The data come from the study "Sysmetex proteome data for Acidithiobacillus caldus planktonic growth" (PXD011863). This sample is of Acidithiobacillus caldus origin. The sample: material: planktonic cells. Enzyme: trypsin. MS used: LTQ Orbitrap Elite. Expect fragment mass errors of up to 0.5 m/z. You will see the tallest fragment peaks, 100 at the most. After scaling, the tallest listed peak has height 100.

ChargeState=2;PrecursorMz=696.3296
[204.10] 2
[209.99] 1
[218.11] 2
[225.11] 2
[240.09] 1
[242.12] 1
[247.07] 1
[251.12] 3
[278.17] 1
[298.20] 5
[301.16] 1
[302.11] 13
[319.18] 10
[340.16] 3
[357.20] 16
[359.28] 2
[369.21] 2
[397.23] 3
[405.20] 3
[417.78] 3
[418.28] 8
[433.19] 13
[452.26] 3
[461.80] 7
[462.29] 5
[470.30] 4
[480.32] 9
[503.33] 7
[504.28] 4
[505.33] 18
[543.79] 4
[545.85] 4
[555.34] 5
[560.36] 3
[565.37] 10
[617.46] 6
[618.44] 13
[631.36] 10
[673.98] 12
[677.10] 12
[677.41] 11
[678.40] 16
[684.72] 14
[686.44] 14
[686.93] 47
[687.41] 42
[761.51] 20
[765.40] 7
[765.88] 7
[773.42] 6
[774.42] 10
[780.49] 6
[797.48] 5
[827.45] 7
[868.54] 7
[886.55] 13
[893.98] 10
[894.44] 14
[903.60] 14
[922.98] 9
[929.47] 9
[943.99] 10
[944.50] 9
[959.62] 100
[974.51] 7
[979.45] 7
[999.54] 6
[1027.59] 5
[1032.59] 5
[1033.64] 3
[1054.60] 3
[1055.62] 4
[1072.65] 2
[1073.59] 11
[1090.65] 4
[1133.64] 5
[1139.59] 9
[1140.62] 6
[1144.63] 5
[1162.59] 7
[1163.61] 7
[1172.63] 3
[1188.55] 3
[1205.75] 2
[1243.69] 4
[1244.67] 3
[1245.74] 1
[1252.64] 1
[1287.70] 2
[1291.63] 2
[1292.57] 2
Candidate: GEDMPTPVFVN(+0.98)GK
Conf.: very high, 99%
Modified residues: deamidation on N11 | Molecular formula: C61H94N14O21S | Precursor mass error: +0.6 ppm | Bond coverage: 8 of 12 | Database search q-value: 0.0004 | Taxon: Acidithiobacillus caldus | Precursor neutral mass: 1390.645 Da
Peak annotations: {"y(3)": 319.18, "y(4)": 418.28, "y(5)": 565.37, "y(7)": 761.51, "y(9)": 959.62, "y(9)²⁺": 480.32, "y(10)": 1090.65, "y(10)²⁺": 545.85, "y(11)": 1205.75, "b(3)": 302.11, "b(4)": 433.19, "b(6)": 631.36, "b(8)": 827.45, "b(9)": 974.51, "b(10)": 1073.59, "b(11)": 1188.55, "y(10)-H2O": 1072.65, "b(10)-H2O": 1055.62, "a(4)": 405.20, "parent-H2O²⁺": 686.93}